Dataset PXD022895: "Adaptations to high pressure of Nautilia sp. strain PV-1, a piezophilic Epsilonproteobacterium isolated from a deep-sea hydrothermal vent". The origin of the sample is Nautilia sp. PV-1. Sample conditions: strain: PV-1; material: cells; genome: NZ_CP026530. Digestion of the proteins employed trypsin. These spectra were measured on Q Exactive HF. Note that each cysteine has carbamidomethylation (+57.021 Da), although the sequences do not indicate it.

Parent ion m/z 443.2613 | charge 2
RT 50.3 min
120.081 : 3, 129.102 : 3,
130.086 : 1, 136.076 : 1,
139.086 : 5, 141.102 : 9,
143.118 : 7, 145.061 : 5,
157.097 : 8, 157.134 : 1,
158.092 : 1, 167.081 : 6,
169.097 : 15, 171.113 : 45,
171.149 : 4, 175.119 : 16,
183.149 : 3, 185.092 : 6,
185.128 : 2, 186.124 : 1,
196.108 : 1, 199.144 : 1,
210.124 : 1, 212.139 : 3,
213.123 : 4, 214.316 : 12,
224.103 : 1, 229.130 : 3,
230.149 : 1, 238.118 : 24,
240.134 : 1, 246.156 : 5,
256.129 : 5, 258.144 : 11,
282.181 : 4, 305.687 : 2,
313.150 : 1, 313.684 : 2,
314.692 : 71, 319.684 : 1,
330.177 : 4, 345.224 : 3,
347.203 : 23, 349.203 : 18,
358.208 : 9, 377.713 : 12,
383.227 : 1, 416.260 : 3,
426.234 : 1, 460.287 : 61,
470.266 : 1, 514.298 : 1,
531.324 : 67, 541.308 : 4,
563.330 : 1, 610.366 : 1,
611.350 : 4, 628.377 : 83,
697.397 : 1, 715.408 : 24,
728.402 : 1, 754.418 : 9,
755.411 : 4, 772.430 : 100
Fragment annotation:
* 175.12 = y1 +R
* 246.16 = y2 +A
* 347.20 = y3 +T
* 460.29 = y4 +L
* 531.32 = y5 +A
* 628.38 = y6 +P
* 314.69 = y6^2+
* 715.41 = y7 +S
* 358.21 = y7^2+
* 772.43 = y8 +G
* 171.11 = b2 +IG
* 258.14 = b3 +S
* 426.23 = b5 +PA
* 158.09 = y1-NH3
* 229.13 = y2-NH3
* 330.18 = y3-NH3
* 514.30 = y5-NH3
* 610.37 = y6-H2O
* 611.35 = y6-NH3
* 305.69 = y6-H2O^2+
* 697.40 = y7-H2O
* 349.20 = y7-H2O^2+
* 754.42 = y8-H2O
* 377.71 = y8-H2O^2+
* 240.13 = b3-H2O
* 143.12 = a2
* 230.15 = a3
* 141.10 = internal-PA-CO
* 145.06 = internal-GS
* 157.10 = internal-SP-CO
* 157.13 = internal-AL-CO
* 167.08 = internal-SP-H2O
* 169.10 = internal-PA
* 185.09 = internal-SP
* 185.13 = internal-AL
* 238.12 = internal-SPA-H2O
* 256.13 = internal-SPA
* 282.18 = internal-PAL
* 313.15 = internal-GSPA
* 383.23 = internal-PALT
Best match: IGSPALTAR
Chance of being right: 0.99
Alternatives: none found
PTMs: none; Precursor error: +0.1 ppm; Intensity explained: 91%; Bond coverage: 8 of 8; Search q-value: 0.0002; Source protein: Serine hydroxymethyltransferase (glyA, B9L9J3); Protein positions: 358-366